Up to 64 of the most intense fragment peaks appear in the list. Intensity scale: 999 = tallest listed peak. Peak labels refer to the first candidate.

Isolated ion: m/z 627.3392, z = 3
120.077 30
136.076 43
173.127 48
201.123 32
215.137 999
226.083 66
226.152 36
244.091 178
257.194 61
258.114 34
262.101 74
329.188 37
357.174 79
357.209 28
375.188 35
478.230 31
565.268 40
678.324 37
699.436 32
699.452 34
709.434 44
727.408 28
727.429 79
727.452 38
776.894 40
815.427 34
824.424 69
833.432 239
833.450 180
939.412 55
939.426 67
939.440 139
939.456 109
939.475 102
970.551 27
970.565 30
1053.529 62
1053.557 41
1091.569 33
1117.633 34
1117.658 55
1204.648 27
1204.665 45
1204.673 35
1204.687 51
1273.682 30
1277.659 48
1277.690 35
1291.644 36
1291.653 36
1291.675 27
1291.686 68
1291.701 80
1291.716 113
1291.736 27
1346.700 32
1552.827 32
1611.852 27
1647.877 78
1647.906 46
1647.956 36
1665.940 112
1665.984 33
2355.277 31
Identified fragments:
  215.137 y2
  833.432 b16++
  244.091 b3-H2O
  939.440 b9
  357.174 b4-H2O
  1647.877 b16-H2O
  262.101 b3
  824.424 b8
  1277.659 b12
  173.127 internal-SI-CO
  776.894 b15++
  226.152 internal-PK
  375.188 b4
  201.123 internal-SI
  1346.700 b13-H2O
  478.230 internal-SFKD
First choice: SSSISSFKDPKISTSLPV
Match confidence: 90%
Mods: none
Chemical formula: C83H138N20O29
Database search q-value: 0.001
Protein: Plastin-2 (LCP1, P13796)
Residues: 535-552
Protein's organism: Homo sapiens
Neutral mass: 1878.996 Da
Stretches of unproven order: S5-K8, P10-I12, S13-S15, P17-V18

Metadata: Source organism: Homo sapiens. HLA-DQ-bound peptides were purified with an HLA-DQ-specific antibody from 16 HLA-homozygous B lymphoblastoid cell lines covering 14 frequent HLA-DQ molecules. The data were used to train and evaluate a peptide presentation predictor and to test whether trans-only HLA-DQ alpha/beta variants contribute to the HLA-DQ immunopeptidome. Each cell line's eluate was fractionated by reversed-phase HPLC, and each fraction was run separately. Conditions of this sample: run type: fraction series; strain: IHW09004; material: HLA-homozygous B lymphoblastoid cells; medium: RPMI with 15% fetal bovine serum and sodium pyruvate; extract: HLA-DQ-bound peptides (SPVL3 antibody affinity eluate); fraction: RP-HPLC fraction 22. No protease digestion was performed before the peptides were measured. Recorded on TripleTOF 5600.